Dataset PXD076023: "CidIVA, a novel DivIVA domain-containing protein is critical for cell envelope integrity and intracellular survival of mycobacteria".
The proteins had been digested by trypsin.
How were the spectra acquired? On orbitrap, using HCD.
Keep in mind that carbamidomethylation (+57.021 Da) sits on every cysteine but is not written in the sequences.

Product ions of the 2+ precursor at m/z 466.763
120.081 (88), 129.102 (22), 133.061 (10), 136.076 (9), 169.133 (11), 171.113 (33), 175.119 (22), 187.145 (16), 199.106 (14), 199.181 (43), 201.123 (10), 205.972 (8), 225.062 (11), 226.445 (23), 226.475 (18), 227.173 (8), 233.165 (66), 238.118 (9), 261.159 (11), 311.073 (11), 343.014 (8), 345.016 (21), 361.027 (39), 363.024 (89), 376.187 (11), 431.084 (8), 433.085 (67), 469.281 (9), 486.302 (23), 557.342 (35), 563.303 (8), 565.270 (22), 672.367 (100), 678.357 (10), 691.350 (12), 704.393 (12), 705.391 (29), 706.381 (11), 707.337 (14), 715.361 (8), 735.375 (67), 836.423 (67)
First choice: FIDAPTLR [95%]
PTMs: none
Formula: C43H69N11O12
Calculated monoisotopic mass: 931.5127 Da
Share of listed intensity explained: 33%
Bond coverage: 4 of 7
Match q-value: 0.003
Measured neutral mass: 931.511 Da
Peak labels:
y6	672.367
F immonium	120.081
a2	233.165
y5	557.342
y4	486.302
y1	175.119
b3	376.187
b2	261.159
y4-NH3	469.281